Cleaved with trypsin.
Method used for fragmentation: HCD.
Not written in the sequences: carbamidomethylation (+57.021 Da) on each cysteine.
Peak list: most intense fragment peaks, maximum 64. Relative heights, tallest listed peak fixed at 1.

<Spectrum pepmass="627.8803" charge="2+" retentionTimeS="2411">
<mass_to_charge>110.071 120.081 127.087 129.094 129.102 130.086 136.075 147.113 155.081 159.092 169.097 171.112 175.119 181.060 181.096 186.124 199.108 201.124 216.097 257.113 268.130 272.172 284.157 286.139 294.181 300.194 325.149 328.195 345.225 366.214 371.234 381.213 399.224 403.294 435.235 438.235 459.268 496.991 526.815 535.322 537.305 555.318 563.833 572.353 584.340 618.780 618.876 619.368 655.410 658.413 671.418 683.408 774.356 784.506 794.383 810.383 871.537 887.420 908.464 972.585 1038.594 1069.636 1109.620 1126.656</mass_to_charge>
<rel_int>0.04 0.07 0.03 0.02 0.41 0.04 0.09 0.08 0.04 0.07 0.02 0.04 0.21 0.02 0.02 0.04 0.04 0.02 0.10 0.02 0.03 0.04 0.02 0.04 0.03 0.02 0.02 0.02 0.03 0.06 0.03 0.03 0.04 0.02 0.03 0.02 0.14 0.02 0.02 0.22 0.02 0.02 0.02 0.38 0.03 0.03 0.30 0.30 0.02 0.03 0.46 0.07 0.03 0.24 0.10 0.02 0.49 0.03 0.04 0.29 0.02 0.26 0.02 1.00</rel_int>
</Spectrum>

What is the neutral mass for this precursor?
(m/z − 1.00728) × 2 = 1253.746 Da.

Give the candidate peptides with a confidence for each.
KGPTSLVLNGIR (99%)

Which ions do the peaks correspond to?
y1 175.119
y3 345.225
y4 459.268
y5 572.353
y6 671.418
y7 784.506
y8 871.537
y9 972.585
y10 1069.636
y10^2 535.322
y11 1126.656
y11^2 563.833
b2 186.124
b6 584.340
b7 683.408
y3-17 328.195
b2-17 169.097
b4-18 366.214
b6-17^2 284.157
a7 655.410
precursor-18^2 618.876
precursor-17^2 619.368
GP-28 internal 127.087
GP internal 155.081
GI internal 171.112
PT-18 internal 181.096
PT internal 199.108
SL internal 201.124
PTS-18 internal 268.130
PTS internal 286.139
SLV internal 300.194
PTSL internal 399.224

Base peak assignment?
m/z 1126.656, ion y11, the last 11 residues (GPTSLVLNGIR), charge 1+.

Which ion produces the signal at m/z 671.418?
m/z 671.418 is due to y6, that is, the last 6 residues (VLNGIR), charge 1+.

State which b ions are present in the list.
b2, b6 and b7.

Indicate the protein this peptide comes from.
Zona pellucida-like domain-containing protein 1 (ZPLD1, Q8TCW7), residues 399 to 410.